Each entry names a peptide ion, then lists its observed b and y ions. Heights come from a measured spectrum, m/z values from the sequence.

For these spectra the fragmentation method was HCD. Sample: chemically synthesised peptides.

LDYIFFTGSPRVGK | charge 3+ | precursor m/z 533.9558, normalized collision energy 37
147.113 [3] = y1; 204.134 [4] = y2; 229.118 [33] = b2;
278.682 [3] = y5++; 303.203 [2] = y3; 322.198 [3] = y6++;
350.709 [3] = y7++; 392.182 [31] = b3; 401.233 [11] = y8++;
474.767 [8] = y9++; 548.301 [8] = y10++; 556.357 [30] = y5;
604.843 [2] = y11++; 643.389 [13] = y6; 700.410 [71] = y7;
801.458 [100] = y8; 948.526 [54] = y9; 1095.595 [36] = y10;
1208.679 [3] = y11

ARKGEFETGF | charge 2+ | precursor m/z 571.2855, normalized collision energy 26
166.086 [38] = y1; 223.108 [43] = y2; 228.146 [9] = b2;
324.155 [45] = y3; 345.190 [3] = b6++; 356.240 [5] = b3;
409.711 [18] = b7++; 413.262 [3] = b4; 453.198 [4] = y4;
460.235 [100] = b8++; 488.746 [96] = b9++; 535.767 [2] = y9++;
542.305 [18] = b5; 600.266 [5] = y5; 689.373 [19] = b6;
786.330 [1] = y7; 818.416 [80] = b7; 914.425 [7] = y8;
919.463 [27] = b8; 976.485 [19] = b9

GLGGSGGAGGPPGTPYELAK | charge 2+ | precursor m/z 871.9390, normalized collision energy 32
147.113 [9] = y1; 171.113 [5] = b2; 218.150 [16] = y2;
228.134 [4] = b3; 285.156 [3] = b4; 331.234 [13] = y3;
372.188 [4] = b5; 429.209 [2] = b6; 460.277 [9] = y4;
486.231 [2] = b7; 536.787 [28] = y10++; 557.268 [5] = b8;
614.289 [3] = b9; 623.340 [3] = y5; 671.311 [6] = b10;
686.349 [2] = y15++; 720.393 [72] = y6; 729.865 [1] = y16++;
758.376 [3] = y17++; 768.363 [1] = b11; 786.886 [3] = y18++;
821.440 [8] = y7; 878.462 [13] = y8; 922.438 [2] = b13;
975.515 [37] = y9; 1023.485 [10] = b14; 1072.567 [100] = y10;
1129.589 [37] = y11; 1186.610 [62] = y12; 1257.647 [15] = y13;
1314.669 [14] = y14; 1371.690 [15] = y15; 1412.644 [2] = b17;
1458.722 [3] = y16; 1515.744 [1] = y17; 1525.728 [1] = b18;
1572.765 [3] = y18

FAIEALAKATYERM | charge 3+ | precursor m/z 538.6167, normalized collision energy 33
150.058 [6] = y1; 219.113 [54] = b2; 306.159 [8] = y2;
332.197 [5] = b3; 435.202 [4] = y3; 449.726 [15] = y7++;
461.239 [3] = b4; 485.245 [17] = y8++; 541.787 [18] = y9++;
577.305 [54] = y10++; 598.265 [12] = y4; 641.827 [75] = y11++;
698.369 [100] = y12++; 699.313 [29] = y5; 733.887 [62] = y13++;
770.350 [68] = y6; 898.445 [39] = y7; 969.482 [40] = y8;
1082.566 [9] = y9; 1153.603 [9] = y10; 1282.646 [4] = y11

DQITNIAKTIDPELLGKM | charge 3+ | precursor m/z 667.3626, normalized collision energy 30
150.058 [10] = y1; 244.093 [100] = b2; 278.153 [8] = y2;
335.175 [19] = y3; 357.177 [12] = b3; 394.223 [19] = y7++;
448.259 [11] = y4; 493.269 [4] = b9++; 561.343 [10] = y5;
607.325 [3] = b11++; 622.850 [5] = y11++; 658.368 [8] = y12++;
685.352 [5] = b6; 690.385 [2] = y6; 714.910 [5] = y13++;
756.389 [6] = b7; 771.932 [12] = y14++; 787.438 [49] = y7;
822.455 [41] = y15++; 878.997 [37] = y16++; 884.484 [3] = b8;
902.465 [19] = y8; 985.531 [6] = b9; 1015.549 [4] = y9;
1098.615 [3] = b10; 1116.597 [10] = y10; 1213.642 [6] = b11;
1244.692 [5] = y11; 1315.729 [3] = y12